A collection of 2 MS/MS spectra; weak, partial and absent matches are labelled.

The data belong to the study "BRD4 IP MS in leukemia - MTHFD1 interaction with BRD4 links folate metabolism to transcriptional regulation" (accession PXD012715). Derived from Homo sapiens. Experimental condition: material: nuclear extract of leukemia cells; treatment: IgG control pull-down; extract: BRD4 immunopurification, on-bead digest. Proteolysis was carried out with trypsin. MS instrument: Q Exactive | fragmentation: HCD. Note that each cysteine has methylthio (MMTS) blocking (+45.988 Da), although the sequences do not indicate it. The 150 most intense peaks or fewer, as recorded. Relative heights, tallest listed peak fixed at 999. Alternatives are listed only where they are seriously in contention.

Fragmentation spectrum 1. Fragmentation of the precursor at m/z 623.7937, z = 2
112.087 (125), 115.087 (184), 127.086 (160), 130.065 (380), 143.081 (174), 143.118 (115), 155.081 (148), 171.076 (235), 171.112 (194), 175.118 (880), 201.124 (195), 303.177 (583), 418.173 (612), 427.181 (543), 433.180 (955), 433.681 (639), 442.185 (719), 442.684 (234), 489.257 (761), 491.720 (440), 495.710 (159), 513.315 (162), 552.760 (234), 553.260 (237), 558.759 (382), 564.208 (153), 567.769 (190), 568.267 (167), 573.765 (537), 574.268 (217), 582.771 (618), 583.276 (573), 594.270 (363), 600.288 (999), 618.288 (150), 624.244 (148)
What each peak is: none made
Best candidate: unknown
Observed mass: 1245.573 Da

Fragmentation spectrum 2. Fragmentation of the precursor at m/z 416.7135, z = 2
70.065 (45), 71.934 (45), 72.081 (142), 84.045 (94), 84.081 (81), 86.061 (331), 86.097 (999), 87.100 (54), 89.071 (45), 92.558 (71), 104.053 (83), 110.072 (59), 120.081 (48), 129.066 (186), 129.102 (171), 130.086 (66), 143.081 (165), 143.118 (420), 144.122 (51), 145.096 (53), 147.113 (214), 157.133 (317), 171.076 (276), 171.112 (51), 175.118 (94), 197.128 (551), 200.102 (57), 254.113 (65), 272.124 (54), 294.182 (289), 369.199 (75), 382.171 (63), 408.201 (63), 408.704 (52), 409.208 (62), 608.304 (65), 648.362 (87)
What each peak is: none made
Best candidate: unknown
Observed mass: 831.412 Da